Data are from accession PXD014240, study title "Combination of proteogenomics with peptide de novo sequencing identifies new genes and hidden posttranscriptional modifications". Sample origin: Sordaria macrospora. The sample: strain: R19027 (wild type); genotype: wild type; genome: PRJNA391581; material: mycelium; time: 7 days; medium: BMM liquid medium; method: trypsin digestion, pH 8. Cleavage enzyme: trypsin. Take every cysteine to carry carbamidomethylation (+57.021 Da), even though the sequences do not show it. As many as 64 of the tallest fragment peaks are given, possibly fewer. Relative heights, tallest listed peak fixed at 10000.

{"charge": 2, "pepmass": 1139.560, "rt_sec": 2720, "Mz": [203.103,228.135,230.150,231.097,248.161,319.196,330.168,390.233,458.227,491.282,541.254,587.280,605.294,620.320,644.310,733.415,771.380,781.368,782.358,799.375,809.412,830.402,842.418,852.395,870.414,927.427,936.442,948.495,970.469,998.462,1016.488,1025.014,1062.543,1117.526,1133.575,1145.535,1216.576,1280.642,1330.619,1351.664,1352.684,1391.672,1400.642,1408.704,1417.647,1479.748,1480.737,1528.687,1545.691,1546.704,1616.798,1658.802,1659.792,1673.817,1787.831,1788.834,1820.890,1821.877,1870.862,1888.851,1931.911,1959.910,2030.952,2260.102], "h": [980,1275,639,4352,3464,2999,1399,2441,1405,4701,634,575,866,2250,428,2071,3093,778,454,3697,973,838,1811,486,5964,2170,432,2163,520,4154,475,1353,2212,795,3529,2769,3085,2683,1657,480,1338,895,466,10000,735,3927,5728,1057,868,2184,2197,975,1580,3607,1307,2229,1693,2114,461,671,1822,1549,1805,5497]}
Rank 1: TEVQFGHAGAFANSQLETAATK
Reliability: confident, 99%
Molecular formula: C99H152N28O34
Protein match: ATP citrate synthase (acl1, A0A8S8ZNB4)
Position in protein: 314-335
Taxon: Sordaria macrospora
Ions assigned: 1408.704 [y14] | 870.414 [b8] | 491.282 [y5] | 231.097 [b2] | 998.462 [b10] | 1479.748 [y15] | 799.375 [b7] | 1673.817 [y17] | 1133.575 [y11] | 248.161 [y2] | 771.380 [a7] | 1216.576 [b12] | 319.196 [y3] | 1145.535 [b11] | 1280.642 [y12] | 390.233 [y4] | 620.320 [y6] | 1788.834 [b17 13C] | 1062.543 [y10] | 1616.798 [y16] | 927.427 [b9] | 948.495 [y9] | 733.415 [y7] | 1931.911 [y19-NH3] | 842.418 [a8] | 2030.952 [b20] | 1820.890 [y18] | 1330.619 [b13] | 1659.792 [b16 13C] | 1959.910 [b19] | 458.227 [b4] | 330.168 [b3] | 1787.831 [b17] | 228.135 [internal VQ] | 1528.687 [b15-NH3] | 203.103 [a2] | 1658.802 [b16] | 1391.672 [y14-NH3] | 1545.691 [b15] | 605.294 [b5] | 781.368 [b7-H2O] | 1417.647 [b14] | 1888.851 [b18] | 230.150 [y2-H2O] | 587.280 [b5-H2O] | 970.469 [a10] | 852.395 [b8-H2O] | 1351.664 [y13] | 1400.642 [b14-NH3] | 1870.862 [b18-H2O] | 782.358 [b7-NH3] | 936.442 [b18-NH3^2] | 644.310 [b6-H2O]